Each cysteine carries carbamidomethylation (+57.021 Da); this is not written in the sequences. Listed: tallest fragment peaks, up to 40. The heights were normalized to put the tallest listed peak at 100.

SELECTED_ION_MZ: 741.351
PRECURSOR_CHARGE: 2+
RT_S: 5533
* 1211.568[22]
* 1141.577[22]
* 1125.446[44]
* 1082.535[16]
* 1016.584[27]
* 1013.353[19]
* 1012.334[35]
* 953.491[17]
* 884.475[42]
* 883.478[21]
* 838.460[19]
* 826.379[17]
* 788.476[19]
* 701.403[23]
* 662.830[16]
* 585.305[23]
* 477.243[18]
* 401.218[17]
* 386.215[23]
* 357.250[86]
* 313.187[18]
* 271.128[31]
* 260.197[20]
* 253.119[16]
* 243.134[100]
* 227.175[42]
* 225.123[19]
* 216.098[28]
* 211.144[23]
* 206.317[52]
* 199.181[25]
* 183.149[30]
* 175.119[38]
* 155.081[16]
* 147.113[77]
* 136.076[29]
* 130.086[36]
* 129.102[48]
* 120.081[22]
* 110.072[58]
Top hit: [Acetyl]-DLEEDHACIPIK, almost certain
Molecular formula: C63H100N16O23S
Theoretical neutral mass: 1480.6868 Da
Backbone bonds with an ion: 9 of 11
Species: Homo sapiens
Peaks accounted for:
147.113,y1
260.197,y2
357.250,y3
701.403,y6
838.460,y7
953.491,y8
477.243,y8++
1082.535,y9
1211.568,y10
662.830,y11++
271.128,b2
1125.446,b9
129.102,y1-H2O
130.086,y1-NH3
253.119,b2-H2O
243.134,a2
183.149,IP-CO internal
211.144,IP internal
110.072,immonium H

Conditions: Organism: Homo sapiens. Sample details: strain: OVISE; material: cultured cells; genotype: ARID1A mutant with tet-inducible wild-type ARID1A; treatment: doxycycline (ARID1A induction); dose: 1 µg/ml; time: 96 h; medium: RPMI 1640 with 10% fetal calf serum. Proteins were subjected to digestion with trypsin. Fragment ions were generated by HCD.